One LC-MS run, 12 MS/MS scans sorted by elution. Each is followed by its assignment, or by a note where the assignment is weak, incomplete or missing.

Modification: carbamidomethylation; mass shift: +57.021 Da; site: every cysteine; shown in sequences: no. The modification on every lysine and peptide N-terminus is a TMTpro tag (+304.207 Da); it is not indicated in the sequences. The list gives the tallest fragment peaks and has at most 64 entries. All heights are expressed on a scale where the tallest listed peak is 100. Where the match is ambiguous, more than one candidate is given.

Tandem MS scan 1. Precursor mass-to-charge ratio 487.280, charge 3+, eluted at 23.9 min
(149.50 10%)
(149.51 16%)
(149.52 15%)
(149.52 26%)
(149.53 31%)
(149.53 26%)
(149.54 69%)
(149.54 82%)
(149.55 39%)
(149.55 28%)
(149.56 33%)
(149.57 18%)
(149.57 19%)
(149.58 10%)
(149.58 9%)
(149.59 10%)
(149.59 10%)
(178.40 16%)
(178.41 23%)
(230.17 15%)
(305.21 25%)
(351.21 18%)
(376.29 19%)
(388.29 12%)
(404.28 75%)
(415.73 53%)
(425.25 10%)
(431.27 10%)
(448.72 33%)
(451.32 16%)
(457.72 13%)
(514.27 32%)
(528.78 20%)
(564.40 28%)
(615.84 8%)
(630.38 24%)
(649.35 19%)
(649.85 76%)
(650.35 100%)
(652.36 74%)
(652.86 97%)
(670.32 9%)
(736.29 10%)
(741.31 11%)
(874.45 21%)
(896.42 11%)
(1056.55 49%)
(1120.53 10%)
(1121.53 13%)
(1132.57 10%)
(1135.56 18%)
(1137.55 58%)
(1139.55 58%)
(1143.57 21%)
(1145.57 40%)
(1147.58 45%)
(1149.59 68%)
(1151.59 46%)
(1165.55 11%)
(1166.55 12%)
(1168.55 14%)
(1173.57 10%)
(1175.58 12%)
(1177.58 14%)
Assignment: VPEEDLK with a sodium ion in place of a proton (+21.982 Da); the site is not settled
Probability correct: 90%
Protein: T-complex protein 1 subunit eta (CCT7, Q99832)
Ions assigned: 305.21 [tag ion], 351.21 [y3++], 376.29 [a1+], 404.28 [b1+], 415.73 [y4++], 451.32 [y1+], 528.78 [y6++], 564.40 [y2+], 630.38 [b3+], 1056.55 [y6+]

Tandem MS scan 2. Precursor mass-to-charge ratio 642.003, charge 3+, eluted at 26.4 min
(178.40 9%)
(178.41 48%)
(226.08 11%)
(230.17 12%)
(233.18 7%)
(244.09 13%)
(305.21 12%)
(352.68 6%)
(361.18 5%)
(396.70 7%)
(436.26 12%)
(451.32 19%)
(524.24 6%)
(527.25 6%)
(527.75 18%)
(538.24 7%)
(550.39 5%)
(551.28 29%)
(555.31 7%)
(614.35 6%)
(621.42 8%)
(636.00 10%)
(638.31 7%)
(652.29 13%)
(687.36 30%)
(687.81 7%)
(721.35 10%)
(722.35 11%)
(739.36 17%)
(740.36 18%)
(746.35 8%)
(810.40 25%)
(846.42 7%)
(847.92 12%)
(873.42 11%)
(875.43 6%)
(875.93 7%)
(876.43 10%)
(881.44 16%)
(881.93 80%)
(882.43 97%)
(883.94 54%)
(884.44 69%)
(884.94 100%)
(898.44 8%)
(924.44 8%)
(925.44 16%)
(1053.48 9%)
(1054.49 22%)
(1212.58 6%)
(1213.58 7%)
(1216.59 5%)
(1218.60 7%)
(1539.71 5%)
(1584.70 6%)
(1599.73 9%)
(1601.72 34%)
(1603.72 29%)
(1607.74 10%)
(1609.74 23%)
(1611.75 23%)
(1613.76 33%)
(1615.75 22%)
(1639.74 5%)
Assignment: MDSTANEVEAVK with a sodium ion in place of a proton (+21.982 Da); the site is not settled
Probability correct: 90%
Protein: Protein disulfide-isomerase (P4HB, P07237)
Ions assigned: 305.21 [tag ion], 436.26 [b1+], 451.32 [y1+], 550.39 [y2+], 551.28 [b2+], 621.42 [y3+], 636.00 [precursor-H2O+++], 638.31 [b3+], 687.36 [y10++], 721.35 [b4-H2O+], 739.36 [b4+], 810.40 [b5+], 924.44 [b6+], 1053.48 [b7+]

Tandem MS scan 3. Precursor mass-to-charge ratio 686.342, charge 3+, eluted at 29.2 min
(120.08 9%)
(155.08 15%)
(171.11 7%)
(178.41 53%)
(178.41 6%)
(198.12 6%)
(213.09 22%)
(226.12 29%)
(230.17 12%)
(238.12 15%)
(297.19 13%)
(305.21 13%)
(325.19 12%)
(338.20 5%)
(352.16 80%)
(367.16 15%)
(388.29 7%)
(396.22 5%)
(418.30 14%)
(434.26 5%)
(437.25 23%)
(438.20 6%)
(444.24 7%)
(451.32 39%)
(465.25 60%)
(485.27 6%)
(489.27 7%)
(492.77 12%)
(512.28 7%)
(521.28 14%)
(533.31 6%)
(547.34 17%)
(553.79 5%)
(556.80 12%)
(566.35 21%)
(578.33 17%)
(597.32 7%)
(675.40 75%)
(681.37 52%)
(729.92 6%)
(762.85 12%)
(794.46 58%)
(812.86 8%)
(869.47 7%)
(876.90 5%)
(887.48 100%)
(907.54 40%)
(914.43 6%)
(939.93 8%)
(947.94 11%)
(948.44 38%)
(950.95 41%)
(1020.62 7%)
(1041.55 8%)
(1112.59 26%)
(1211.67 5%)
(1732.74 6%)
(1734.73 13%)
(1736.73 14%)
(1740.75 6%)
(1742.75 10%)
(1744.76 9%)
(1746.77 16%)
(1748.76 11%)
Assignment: unassigned

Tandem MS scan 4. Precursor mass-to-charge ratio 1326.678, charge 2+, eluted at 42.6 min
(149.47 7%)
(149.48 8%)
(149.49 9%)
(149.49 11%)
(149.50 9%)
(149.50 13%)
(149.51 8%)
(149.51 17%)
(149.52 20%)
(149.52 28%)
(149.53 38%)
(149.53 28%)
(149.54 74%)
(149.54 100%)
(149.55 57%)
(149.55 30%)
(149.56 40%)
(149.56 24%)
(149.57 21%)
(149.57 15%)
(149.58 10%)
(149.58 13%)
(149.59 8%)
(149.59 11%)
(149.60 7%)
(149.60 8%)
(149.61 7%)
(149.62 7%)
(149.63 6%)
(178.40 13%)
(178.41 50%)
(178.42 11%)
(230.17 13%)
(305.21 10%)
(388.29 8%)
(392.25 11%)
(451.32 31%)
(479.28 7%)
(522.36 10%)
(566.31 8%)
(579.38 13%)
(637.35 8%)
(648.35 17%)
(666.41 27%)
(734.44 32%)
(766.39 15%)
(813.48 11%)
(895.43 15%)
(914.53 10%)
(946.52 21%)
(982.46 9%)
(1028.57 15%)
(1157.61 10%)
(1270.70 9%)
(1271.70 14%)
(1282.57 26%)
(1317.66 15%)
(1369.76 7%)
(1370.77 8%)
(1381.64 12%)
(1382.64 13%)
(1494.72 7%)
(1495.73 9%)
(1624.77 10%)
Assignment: SSSAEESGQDVLENTFSQK isolated at M+1
Probability correct: 90%
Bond coverage: 16 of 18
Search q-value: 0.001
Protein: Golgin subfamily B member 1 (GOLGB1, Q14789)
Ions assigned: 305.21 [tag ion], 392.25 [b1+], 451.32 [y1+], 479.28 [b2+], 566.31 [b3+], 579.38 [y2+], 637.35 [b4+], 666.41 [y3+], 766.39 [b5+], 813.48 [y4+], 895.43 [b6+], 914.53 [y5+], 982.46 [b7+], 1028.57 [y6+], 1157.61 [y7+], 1270.70 [y8+], 1271.70 [y8+ isotope], 1282.57 [b10+], 1317.66 [precursor-NH3++], 1369.76 [y9+], 1370.77 [y9+ isotope], 1381.64 [b11+], 1382.64 [b11+ isotope], 1494.72 [b12+], 1495.73 [b12+ isotope]

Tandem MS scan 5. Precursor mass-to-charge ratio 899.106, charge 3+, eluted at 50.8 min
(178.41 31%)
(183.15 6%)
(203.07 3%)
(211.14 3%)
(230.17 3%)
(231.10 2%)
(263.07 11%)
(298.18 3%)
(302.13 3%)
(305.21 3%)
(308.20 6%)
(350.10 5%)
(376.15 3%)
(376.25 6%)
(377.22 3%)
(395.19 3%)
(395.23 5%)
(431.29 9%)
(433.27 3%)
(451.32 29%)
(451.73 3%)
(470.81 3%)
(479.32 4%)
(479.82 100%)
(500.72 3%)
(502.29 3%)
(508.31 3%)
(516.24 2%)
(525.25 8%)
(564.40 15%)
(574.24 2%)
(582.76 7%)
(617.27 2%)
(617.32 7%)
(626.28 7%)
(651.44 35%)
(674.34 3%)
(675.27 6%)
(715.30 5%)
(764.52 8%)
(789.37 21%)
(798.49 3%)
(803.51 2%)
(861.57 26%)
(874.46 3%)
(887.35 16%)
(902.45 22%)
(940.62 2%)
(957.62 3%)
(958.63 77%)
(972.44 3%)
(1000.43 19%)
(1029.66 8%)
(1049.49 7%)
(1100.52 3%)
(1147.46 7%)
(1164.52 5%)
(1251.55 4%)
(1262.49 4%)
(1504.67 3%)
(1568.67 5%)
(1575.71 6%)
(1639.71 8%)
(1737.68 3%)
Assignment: AGS(ph)DGDIM(ox)DSSTEAPPISIK
Probability correct: 98%
Bond coverage: 14 of 19
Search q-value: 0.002
Protein: Capping protein, Arp2/3 and myosin-I linker protein 2 (CARMIL2, Q6F5E8)
Ions assigned: 183.15 [int(PI-CO)], 203.07 [int(DS)], 211.14 [int(PI)], 231.10 [int(TE)], 263.07 [int(M(ox)D)], 298.18 [int(PIS)], 302.13 [int(TEA)], 305.21 [tag ion], 308.20 [int(PPI)], 350.10 [int(M(ox)DS)], 376.15 [int(DIM(ox))], 376.25 [b1+], 395.23 [int(PPIS)], 431.29 [y5++], 433.27 [b2+], 451.32 [y1+], 470.81 [y6-H2O++], 479.82 [y6++], 502.29 [b3-H3PO4+], 508.31 [int(PPISI)], 564.40 [y2+], 617.32 [b4-H3PO4+], 651.44 [y3+], 674.34 [b5-H3PO4+], 715.30 [b4+], 764.52 [y4+], 789.37 [b6-H3PO4+], 861.57 [y5+], 887.35 [b6+], 902.45 [b7-H3PO4+], 940.62 [y6-H2O+], 958.63 [y6+], 972.44 [a7+], 1000.43 [b7+], 1029.66 [y7+], 1049.49 [b8-H3PO4+], 1147.46 [b8+], 1164.52 [b9-H3PO4+], 1251.55 [b10-H3PO4+], 1262.49 [b9+], 1568.67 [b13-H3PO4+], 1639.71 [b14-H3PO4+], 1737.68 [b14+]

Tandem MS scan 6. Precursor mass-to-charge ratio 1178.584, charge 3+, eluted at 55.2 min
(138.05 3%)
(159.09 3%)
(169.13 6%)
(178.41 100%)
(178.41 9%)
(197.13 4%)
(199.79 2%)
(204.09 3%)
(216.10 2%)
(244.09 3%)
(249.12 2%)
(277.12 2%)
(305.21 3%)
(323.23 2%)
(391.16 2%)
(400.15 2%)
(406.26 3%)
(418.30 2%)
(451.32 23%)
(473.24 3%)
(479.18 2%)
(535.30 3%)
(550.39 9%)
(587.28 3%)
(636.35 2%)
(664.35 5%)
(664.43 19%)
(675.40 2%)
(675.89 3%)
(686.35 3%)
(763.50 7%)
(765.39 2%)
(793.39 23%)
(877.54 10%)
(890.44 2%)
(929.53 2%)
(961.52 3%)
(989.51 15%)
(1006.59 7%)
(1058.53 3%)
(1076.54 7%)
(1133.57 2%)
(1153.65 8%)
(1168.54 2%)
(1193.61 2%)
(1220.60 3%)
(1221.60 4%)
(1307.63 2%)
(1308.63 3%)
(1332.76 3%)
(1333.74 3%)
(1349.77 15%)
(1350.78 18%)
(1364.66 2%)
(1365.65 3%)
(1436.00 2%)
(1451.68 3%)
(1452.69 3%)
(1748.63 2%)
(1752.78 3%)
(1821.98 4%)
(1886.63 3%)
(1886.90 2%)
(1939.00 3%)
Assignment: TEEEPVSGSSGSWDQSSQPVFENVNVK isolated at M+2
Probability correct: 95%
Bond coverage: 20 of 26
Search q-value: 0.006
Protein: BRCA1-A complex subunit RAP80 (UIMC1, Q96RL1)
Ions assigned: 159.09 [imm(W)], 169.13 [int(PV-CO)], 197.13 [int(PV)], 216.10 [int(QS)], 244.09 [int(DQ)], 249.12 [int(FE-CO)], 277.12 [int(FE)], 305.21 [tag ion], 391.16 [int(FEN)], 406.26 [b1+], 451.32 [y1+], 473.24 [int(PVFE)], 535.30 [b2+], 550.39 [y2+], 587.28 [int(PVFEN)], 636.35 [a3+], 664.35 [b3+], 664.43 [y3+], 675.40 [y9++], 675.89 [y9++ isotope], 686.35 [int(PVFENV)], 763.50 [y4+], 765.39 [a4+], 793.39 [b4+], 877.54 [y5+], 890.44 [b5+], 961.52 [a6+], 989.51 [b6+], 1006.59 [y6+], 1058.53 [b7-H2O+], 1076.54 [b7+], 1133.57 [b8+], 1153.65 [y7+], 1220.60 [b9+], 1221.60 [b9+ isotope], 1307.63 [b10+], 1308.63 [b10+ isotope], 1332.76 [y9-NH3+], 1349.77 [y9+], 1350.78 [y9+ isotope], 1451.68 [b12+], 1452.69 [b12+ isotope], 1752.78 [b14+]

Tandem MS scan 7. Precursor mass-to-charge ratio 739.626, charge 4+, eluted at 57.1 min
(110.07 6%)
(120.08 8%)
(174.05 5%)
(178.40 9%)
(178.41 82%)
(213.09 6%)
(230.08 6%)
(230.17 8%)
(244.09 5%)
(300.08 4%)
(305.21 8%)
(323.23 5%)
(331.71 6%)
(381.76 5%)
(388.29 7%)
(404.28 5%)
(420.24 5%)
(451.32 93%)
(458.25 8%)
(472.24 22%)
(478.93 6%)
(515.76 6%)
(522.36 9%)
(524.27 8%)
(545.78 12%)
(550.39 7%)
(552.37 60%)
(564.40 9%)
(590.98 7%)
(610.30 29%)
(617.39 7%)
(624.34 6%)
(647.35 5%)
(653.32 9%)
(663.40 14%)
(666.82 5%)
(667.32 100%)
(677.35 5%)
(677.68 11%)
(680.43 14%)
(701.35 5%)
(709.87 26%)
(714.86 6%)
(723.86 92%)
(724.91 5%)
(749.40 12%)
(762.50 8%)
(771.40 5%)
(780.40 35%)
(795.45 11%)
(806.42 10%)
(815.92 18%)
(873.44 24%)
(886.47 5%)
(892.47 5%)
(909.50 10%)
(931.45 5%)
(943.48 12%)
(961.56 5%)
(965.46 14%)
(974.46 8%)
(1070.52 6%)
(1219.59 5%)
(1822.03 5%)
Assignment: DLTDGHFENILADN(deam)SVNDQTK
Probability correct: 90%
Bond coverage: 17 of 20
Protein: Serpin B5 (SERPINB5, P36952)
Ions assigned: 110.07 [imm(H)], 120.08 [imm(F)], 230.08 [int(ND)], 244.09 [int(EN)], 305.21 [tag ion], 331.71 [y3-H2O++], 420.24 [b1+], 451.32 [y1+], 472.24 [b6++], 545.78 [b7++], 552.37 [y2+], 610.30 [b8++], 663.40 [y3-NH3+], 667.32 [b9++], 680.43 [y3+], 714.86 [b10-H2O++], 723.86 [b10++], 749.40 [b4+], 771.40 [b11-H2O++], 780.40 [b11++], 795.45 [y4+], 806.42 [b5+], 815.92 [b12++], 873.44 [b13++], 892.47 [y5-NH3+], 909.50 [y5+], 943.48 [b6+], 965.46 [b15-H2O++], 974.46 [b15++], 1219.59 [b8+]

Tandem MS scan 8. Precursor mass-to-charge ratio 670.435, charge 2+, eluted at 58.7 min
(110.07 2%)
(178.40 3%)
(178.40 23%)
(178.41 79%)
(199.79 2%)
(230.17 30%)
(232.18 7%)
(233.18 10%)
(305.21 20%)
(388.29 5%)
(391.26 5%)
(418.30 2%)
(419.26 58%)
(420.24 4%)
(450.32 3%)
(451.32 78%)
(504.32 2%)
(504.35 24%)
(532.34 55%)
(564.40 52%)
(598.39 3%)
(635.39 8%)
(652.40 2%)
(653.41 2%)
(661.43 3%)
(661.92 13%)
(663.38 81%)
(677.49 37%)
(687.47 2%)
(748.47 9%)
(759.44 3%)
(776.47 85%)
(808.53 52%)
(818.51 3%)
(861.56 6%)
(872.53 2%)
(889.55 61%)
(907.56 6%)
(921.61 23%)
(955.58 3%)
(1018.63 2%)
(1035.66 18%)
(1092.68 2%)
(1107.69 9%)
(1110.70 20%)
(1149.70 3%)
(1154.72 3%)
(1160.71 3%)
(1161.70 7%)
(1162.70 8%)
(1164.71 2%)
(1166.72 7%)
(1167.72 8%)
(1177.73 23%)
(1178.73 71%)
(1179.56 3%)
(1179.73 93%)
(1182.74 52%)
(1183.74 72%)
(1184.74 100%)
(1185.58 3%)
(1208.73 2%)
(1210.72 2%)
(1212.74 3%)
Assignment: GGIMLLK
Probability correct: 98%
Bond coverage: 5 of 6
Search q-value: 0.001
Protein: Exosome complex component RRP45 (EXOSC9, Q06265)
Ions assigned: 305.21 [tag ion], 391.26 [a2+], 419.26 [b2+], 451.32 [y1+], 504.35 [a3+], 532.34 [b3+], 564.40 [y2+], 635.39 [a4+], 661.43 [precursor-H2O++], 661.92 [precursor-NH3++], 663.38 [b4+], 677.49 [y3+], 748.47 [a5+], 776.47 [b5+], 808.53 [y4+], 861.56 [a6+], 889.55 [b6+], 921.61 [y5+]

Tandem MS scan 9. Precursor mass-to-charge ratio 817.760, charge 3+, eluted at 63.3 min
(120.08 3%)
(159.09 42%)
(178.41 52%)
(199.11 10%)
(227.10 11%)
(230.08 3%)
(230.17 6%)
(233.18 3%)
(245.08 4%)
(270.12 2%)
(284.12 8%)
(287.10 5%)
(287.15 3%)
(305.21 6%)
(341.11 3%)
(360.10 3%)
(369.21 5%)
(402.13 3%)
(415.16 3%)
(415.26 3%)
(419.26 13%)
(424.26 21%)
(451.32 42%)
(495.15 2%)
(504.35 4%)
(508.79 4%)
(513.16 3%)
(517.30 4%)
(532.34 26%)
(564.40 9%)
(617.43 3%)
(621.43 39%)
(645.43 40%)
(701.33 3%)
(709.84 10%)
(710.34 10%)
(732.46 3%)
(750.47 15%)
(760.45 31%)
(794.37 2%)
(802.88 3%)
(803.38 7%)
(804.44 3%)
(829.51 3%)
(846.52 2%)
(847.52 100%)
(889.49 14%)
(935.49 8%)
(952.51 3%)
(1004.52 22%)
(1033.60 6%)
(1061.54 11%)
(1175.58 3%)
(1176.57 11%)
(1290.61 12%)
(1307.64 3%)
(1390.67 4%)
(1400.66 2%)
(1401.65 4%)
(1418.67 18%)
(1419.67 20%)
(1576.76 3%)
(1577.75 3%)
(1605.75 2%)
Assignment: NLIDEDGN(deam)NQWPEGLK
Probability correct: 60%
Alternatives: NLIDEDGNN(deam)QWPEGLK (35%)
These differ only in where the modification sits.
Protein: Importin-5 (IPO5, O00410)
Ions assigned (first sequence): 159.09 [imm(W)], 199.11 [int(PE-CO)], 227.10 [int(PE)], 230.08 [int(N(deam)N)], 245.08 [int(DE)], 284.12 [int(PEG)], 287.10 [int(GN(deam)N)], 305.21 [tag ion], 360.10 [int(DED)], 402.13 [int(DGN(deam)N)], 415.16 [int(GN(deam)NQ)], 415.26 [y5-H2O++], 419.26 [b1+], 424.26 [y5++], 451.32 [y1+], 504.35 [a2+], 508.79 [y6-NH3++], 517.30 [y6++], 532.34 [b2+], 564.40 [y2+], 617.43 [a3+], 621.43 [y3+], 645.43 [b3+], 732.46 [y4-H2O+], 750.47 [y4+], 760.45 [b4+], 829.51 [y5-H2O+], 847.52 [y5+], 889.49 [b5+], 1004.52 [b6+], 1033.60 [y6+], 1061.54 [b7+], 1176.57 [b8+], 1290.61 [b9+], 1390.67 [a10+], 1400.66 [b10-H2O+], 1401.65 [b10-NH3+], 1418.67 [b10+], 1419.67 [b10+ isotope]

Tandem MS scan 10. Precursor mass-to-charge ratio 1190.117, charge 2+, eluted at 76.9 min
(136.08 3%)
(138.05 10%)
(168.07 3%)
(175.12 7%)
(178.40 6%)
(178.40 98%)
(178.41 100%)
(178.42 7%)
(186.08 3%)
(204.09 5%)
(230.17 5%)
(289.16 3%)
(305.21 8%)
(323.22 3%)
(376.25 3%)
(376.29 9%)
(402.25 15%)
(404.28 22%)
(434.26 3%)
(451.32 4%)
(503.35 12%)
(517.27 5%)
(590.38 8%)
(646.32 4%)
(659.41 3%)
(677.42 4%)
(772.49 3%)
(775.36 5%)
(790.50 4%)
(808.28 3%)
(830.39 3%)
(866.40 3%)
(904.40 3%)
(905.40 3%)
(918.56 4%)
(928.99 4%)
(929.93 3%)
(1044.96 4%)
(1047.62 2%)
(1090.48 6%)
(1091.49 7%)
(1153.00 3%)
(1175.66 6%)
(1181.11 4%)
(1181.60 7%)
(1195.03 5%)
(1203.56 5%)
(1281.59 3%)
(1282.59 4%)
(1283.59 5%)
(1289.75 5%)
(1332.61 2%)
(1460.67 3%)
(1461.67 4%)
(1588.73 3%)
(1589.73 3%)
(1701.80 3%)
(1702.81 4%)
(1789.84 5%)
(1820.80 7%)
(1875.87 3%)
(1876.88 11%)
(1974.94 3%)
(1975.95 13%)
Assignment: VVSSLQQEIWEEEDLNR isolated at M+1
Probability correct: 99%
Bond coverage: 16 of 16
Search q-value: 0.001
Protein: Nestin (NES, P48681)
Ions assigned: 175.12 [y1+], 289.16 [y2+], 305.21 [tag ion], 376.29 [a1+], 402.25 [y3+], 404.28 [b1+], 503.35 [b2+], 517.27 [y4+], 590.38 [b3+], 646.32 [y5+], 659.41 [b4-H2O+], 677.42 [b4+], 772.49 [b5-H2O+], 775.36 [y6+], 790.50 [b5+], 904.40 [y7+], 905.40 [y7+ isotope], 918.56 [b6+], 929.93 [y15-NH3++], 1090.48 [y8+], 1091.49 [y8+ isotope], 1175.66 [b8+], 1181.11 [precursor-NH3++], 1181.60 [precursor-NH3++ isotope], 1203.56 [y9+], 1332.61 [y10+], 1460.67 [y11+], 1461.67 [y11+ isotope], 1588.73 [y12+], 1589.73 [y12+ isotope], 1701.80 [y13+], 1702.81 [y13+ isotope], 1875.87 [y15+], 1876.88 [y15+ isotope], 1974.94 [y16+], 1975.95 [y16+ isotope]

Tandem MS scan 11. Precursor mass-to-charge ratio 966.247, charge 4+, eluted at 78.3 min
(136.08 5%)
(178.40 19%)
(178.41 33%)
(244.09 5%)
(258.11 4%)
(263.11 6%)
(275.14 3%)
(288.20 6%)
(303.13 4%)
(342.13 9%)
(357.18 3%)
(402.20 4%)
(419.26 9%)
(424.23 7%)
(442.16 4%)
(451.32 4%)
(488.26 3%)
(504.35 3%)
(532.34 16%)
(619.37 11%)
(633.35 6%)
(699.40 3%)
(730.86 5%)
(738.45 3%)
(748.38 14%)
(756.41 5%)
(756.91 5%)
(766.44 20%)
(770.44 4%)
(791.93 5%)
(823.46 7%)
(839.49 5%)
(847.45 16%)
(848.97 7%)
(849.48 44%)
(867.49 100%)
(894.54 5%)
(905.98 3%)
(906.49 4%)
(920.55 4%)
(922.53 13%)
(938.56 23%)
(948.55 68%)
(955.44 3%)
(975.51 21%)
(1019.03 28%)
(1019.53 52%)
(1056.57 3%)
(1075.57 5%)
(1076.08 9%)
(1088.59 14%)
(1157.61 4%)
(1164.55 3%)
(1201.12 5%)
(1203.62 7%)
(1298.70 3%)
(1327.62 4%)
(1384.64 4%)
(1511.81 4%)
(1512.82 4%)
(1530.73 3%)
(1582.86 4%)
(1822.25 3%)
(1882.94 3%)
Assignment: NDVDVQIDQESYLPEDIAGGVEIYNGDRK isolated at M+2
Probability correct: 99%
Bond coverage: 15 of 28
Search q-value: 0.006
Protein: V-type proton ATPase subunit E 1 (ATP6V1E1, P36543)
Ions assigned: 136.08 [imm(Y)], 342.13 [int(PED)], 357.18 [int(QID)], 419.26 [b1+], 451.32 [y1+], 633.35 [b3+], 748.38 [b4+], 756.41 [y11++], 756.91 [y11++ isotope], 791.93 [y12++], 847.45 [b5+], 905.98 [y14++], 906.49 [y14++ isotope], 975.51 [b6+], 1019.03 [y16++], 1019.53 [y16++ isotope], 1056.57 [y6+], 1075.57 [y17++], 1076.08 [y17++ isotope], 1088.59 [b7+], 1203.62 [b8+], 1298.70 [y8+], 1511.81 [y11+], 1512.82 [y11+ isotope], 1530.73 [b11-NH3+], 1582.86 [y12+]

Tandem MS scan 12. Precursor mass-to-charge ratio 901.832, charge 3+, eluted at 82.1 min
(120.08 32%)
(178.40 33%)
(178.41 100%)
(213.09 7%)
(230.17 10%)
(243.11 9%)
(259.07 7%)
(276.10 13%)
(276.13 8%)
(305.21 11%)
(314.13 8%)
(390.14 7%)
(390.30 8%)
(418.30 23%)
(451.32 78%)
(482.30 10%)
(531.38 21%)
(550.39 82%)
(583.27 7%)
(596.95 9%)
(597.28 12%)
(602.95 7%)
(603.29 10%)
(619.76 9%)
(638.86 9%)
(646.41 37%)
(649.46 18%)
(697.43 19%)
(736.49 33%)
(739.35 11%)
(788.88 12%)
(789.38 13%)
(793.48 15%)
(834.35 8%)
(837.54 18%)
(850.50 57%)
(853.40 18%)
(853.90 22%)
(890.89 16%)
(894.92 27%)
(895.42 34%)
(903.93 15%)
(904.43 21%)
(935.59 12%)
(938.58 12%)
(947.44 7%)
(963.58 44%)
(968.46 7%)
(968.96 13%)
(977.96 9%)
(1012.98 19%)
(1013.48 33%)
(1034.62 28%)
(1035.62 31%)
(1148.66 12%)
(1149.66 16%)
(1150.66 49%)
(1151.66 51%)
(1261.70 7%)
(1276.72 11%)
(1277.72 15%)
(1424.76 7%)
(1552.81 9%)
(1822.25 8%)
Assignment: LIDFGIANQM(ox)QPDTTSVVK isolated at M+2
Probability correct: 99%
Bond coverage: 16 of 18
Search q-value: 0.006
Protein: Dual specificity protein kinase TTK (TTK, P33981)
Ions assigned: 120.08 [imm(F)], 213.09 [int(PD)], 243.11 [int(NQ)], 276.10 [int(QM(ox))], 305.21 [tag ion], 314.13 [int(PDT)], 390.14 [int(NQM(ox))], 390.30 [a1+], 418.30 [b1+], 451.32 [y1+], 531.38 [b2+], 550.39 [y2+], 646.41 [b3+], 649.46 [y3+], 736.49 [y4+], 793.48 [b4+], 837.54 [y5+], 850.50 [b5+], 935.59 [a6+], 938.58 [y6+], 963.58 [b6+], 1034.62 [b7+], 1035.62 [b7+ isotope], 1148.66 [b8+], 1149.66 [b8+ isotope], 1150.66 [y8+], 1151.66 [y8+ isotope], 1261.70 [y9-NH3+], 1276.72 [b9+], 1277.72 [b9+ isotope]

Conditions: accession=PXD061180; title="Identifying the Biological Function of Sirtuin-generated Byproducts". Source organism: Homo sapiens. Sample conditions: strain: HCT116; material: cell lysate; extract: soluble fraction after 48-58 °C heat gradient; multiplexed treatments: water control, O-acetyl-ADP-ribose, ADP-ribose, nicotinamide, NAD, AMP (1 mM each). Digestion enzyme: trypsin. Fragmentation was carried out by HCD, with Orbitrap Fusion Lumos as the instrument.